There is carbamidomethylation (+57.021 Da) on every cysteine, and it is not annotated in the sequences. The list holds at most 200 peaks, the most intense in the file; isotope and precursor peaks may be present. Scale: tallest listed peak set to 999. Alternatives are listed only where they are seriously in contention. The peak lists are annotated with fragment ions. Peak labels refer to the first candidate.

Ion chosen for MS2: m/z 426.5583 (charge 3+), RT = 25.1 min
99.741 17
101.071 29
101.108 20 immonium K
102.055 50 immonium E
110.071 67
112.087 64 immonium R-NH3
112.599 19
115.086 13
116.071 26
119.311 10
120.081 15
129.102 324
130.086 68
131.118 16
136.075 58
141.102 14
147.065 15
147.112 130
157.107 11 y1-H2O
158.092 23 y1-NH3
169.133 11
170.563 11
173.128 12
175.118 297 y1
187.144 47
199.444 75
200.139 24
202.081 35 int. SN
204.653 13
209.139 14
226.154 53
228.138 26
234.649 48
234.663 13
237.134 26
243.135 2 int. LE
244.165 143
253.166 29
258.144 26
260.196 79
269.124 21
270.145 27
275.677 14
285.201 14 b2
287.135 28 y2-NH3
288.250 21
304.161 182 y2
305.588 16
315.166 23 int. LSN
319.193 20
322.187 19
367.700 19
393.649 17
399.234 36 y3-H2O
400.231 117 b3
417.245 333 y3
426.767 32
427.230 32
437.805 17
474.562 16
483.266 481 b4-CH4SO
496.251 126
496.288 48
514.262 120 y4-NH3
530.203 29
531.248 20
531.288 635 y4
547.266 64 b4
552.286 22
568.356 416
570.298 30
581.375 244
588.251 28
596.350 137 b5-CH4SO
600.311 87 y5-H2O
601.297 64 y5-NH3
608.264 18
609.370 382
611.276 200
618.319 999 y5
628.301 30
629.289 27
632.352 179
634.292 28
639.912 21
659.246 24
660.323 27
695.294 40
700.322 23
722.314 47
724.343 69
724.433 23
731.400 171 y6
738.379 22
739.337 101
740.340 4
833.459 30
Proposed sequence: RKDM[Oxidation]LSNLER
Confidence: secure
Competing matches: none in contention
Elemental formula: C51H92N18O18S; Calculated monoisotopic mass: 1276.6558 Da; Share of listed intensity explained: 50%; Backbone bonds with an ion: 8 of 9; Source protein: Putative heat shock protein (G4V8X9); Residues: 23-32; Measured neutral mass: 1276.653 Da

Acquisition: Sampled organism(s): Schistosoma mansoni. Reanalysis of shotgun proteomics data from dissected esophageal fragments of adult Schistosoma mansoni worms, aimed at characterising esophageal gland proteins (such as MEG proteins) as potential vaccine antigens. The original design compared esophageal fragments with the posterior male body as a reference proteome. Sample details: material: esophageal fragment of adult worm; time: adult, 45 days after mouse infection. Cleaved with trypsin. Acquisition was done on Q Exactive HF.